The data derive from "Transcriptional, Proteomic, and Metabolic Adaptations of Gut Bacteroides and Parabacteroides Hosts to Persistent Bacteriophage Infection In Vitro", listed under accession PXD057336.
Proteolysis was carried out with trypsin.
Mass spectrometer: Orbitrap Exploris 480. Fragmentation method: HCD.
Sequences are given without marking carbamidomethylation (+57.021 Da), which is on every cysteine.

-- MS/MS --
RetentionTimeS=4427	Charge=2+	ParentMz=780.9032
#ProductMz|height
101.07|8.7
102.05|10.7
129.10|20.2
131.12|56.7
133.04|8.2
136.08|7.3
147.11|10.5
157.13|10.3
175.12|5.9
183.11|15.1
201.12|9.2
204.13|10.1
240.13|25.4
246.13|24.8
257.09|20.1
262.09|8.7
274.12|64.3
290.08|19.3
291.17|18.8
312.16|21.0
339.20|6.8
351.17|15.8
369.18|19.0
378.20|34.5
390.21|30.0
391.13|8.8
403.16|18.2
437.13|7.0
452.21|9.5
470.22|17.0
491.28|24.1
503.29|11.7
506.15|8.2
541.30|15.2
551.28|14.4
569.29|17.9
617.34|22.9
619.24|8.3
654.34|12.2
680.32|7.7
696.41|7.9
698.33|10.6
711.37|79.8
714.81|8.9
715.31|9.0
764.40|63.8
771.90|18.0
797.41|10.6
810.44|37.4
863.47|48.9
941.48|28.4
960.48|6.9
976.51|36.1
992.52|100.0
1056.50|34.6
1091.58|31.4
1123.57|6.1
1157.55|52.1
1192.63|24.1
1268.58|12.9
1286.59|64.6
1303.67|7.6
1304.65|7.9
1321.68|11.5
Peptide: [-17.0265]-QKETVEVFNIGTGR, firm
Modified residues: cyclisation to pyroglutamate on the N-terminus
Chemical formula: C68H109N19O23
Bond coverage: 10 of 13
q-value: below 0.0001
Interpreted peaks:
y1: 175.12
y4: 390.21
y5: 503.29
y6: 617.34
y7: 764.40
y8: 863.47
y9: 992.52
y10: 1091.58
y11: 1192.63
y12: 1321.68
b2: 240.13
b3: 369.18
b4: 470.22
b5: 569.29
b6: 698.33
b7: 797.41
y12-H2O: 1303.67
y12-NH3: 1304.65
b3-H2O: 351.17
b4-H2O: 452.21
b5-H2O: 551.28
b6-H2O: 680.32
a5: 541.30
precursor-H2O++: 771.90
immonium Q: 101.07
immonium E: 102.05
Further peaks fit a co-eluting peptide: LCETDMVGYLSSGK [z=2] - y1 147.11, y2 204.13, b2 274.12, y3 291.17, y4 378.20, b3 403.16, y5 491.28, b5 619.24, y6 654.34, y7 711.37, y8 810.44, y9 941.48, y10 1056.50, y11 1157.55, y12 1286.59